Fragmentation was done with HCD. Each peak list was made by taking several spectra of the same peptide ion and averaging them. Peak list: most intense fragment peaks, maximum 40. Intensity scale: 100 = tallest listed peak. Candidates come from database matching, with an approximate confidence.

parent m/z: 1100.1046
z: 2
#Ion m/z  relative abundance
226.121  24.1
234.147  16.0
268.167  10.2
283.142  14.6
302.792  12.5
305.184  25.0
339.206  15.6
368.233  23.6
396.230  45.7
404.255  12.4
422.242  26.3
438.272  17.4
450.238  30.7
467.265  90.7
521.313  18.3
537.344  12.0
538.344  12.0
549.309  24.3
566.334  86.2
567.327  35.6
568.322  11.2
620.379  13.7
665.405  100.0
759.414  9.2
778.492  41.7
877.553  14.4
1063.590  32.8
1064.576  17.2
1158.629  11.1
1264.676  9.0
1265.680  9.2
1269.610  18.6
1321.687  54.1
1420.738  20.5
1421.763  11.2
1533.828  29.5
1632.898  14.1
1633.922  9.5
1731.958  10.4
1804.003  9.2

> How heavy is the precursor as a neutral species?
2198.195 Da. Working: subtract the proton mass 1.00728 from the m/z, then multiply by 2.

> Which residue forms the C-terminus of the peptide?
K (lysine).

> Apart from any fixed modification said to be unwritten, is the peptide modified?
Yes, it has carboxymethylation on the N-terminus.

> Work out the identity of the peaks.
y2+ +SK	234.147
y3+ +A	305.184
y4+ +V	404.255
y10+	1063.590
y12+ +SN	1264.676
y13+ +G	1321.687
y14+ +V	1420.738
y15+ +L	1533.828
y17+ +VV	1731.958
b6+	567.327
b17+	1632.898
b5-H2O+	450.238
b6-H2O+	549.309
internal-PGL	268.167
internal-NPA	283.142
internal-PGLA	339.206
internal-PGLAV	438.272
internal-PGLAVV	537.344
b6+ 13C	568.322
y10+ 13C	1064.576
y12+ 13C	1265.680
y14+ 13C	1421.763
b17+ 13C	1633.922

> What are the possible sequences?
[Carboxymethyl]-APGLAVVLVGSNPASQIYVASK
P(correct): 99%

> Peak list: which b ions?
b6 and b17.